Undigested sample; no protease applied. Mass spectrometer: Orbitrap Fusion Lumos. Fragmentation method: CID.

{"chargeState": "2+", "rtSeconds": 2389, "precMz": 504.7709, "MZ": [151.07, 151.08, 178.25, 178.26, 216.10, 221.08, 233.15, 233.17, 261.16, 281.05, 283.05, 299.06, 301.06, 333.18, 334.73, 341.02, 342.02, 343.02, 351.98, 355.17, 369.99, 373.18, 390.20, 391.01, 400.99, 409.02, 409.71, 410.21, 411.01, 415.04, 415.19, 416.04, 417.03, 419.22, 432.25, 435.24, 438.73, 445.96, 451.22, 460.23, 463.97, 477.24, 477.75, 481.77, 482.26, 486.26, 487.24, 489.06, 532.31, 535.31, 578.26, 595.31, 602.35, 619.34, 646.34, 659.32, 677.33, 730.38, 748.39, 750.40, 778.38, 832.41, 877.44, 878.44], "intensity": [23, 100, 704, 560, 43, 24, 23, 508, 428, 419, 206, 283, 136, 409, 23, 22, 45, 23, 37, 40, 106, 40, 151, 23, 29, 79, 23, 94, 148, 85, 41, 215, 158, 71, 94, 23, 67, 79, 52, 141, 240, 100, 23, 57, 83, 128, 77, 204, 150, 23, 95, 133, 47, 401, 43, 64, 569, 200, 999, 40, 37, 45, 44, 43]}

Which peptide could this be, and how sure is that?
1) FLESGKTNL	very strong

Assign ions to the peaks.
  532.31 y5
  619.34 y6
  748.39 y7
  261.16 b2
  390.20 b3
  477.24 b4
  877.44 b8
  730.38 y7-18
  233.17 a2

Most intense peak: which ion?
What appears at m/z 748.39 is y7, namely the last 7 residues (ESGKTNL), charge 1+.

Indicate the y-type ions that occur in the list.
y5, y6 and y7.

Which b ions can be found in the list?
b2, b3, b4 and b8.

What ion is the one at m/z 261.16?
m/z 261.16: b2, the first 2 residues (FL), charge 1+.